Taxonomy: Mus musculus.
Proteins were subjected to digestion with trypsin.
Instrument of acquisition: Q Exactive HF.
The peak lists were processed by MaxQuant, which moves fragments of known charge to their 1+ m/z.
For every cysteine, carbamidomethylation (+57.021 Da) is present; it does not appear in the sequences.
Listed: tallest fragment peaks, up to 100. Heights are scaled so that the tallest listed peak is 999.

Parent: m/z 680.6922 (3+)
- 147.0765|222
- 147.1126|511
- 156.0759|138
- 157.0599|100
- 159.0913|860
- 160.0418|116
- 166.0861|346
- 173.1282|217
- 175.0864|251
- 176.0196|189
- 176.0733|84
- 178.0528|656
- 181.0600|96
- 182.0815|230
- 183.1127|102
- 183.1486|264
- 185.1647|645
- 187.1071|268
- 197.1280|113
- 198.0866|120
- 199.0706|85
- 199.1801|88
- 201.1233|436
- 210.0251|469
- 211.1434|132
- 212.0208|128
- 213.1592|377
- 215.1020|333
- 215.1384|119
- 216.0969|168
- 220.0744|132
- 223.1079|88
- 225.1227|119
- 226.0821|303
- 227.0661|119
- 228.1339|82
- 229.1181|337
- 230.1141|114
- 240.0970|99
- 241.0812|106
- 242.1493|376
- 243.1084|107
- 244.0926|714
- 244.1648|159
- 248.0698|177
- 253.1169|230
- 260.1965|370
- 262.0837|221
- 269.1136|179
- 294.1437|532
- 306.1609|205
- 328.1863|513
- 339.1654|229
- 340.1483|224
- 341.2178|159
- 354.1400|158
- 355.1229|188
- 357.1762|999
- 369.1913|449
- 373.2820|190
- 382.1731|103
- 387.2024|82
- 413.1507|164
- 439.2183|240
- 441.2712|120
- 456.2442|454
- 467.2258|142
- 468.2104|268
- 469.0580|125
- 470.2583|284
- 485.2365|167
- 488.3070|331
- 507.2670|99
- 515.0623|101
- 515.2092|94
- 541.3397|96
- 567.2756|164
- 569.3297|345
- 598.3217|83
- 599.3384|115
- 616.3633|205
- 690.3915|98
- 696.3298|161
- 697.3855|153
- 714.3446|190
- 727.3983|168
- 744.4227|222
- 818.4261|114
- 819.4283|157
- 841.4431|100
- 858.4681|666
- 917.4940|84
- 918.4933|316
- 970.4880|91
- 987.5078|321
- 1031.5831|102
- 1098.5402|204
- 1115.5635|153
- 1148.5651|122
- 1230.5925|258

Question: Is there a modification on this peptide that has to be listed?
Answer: None to report.

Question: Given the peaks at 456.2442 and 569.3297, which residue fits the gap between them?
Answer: The match is leucine or isoleucine (L/I): gap 113.0855, residue mass 113.0841.

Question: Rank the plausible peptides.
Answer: VLQDLQLDQENQQDLLK (99%)

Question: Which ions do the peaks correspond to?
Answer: y1 = 147.11 | a2 = 185.16 | b2 = 213.16 | y2 = 260.20 | b3 = 341.22 | internal-LQD = 357.18 | y3 = 373.28 | b4-NH3 = 439.22 | b4 = 456.24 | internal-LQDL = 470.26 | internal-QDLQ = 485.24 | y4 = 488.31 | b5 = 569.33 | y5-NH3 = 599.34 | y5 = 616.36 | b6 = 697.39 | y6-NH3 = 727.40 | y6 = 744.42 | y7-NH3 = 841.44 | y7 = 858.47 | y8-NH3 = 970.49 | y8 = 987.51 | y9-NH3 = 1098.54 | y9 = 1115.56 | y10 = 1230.59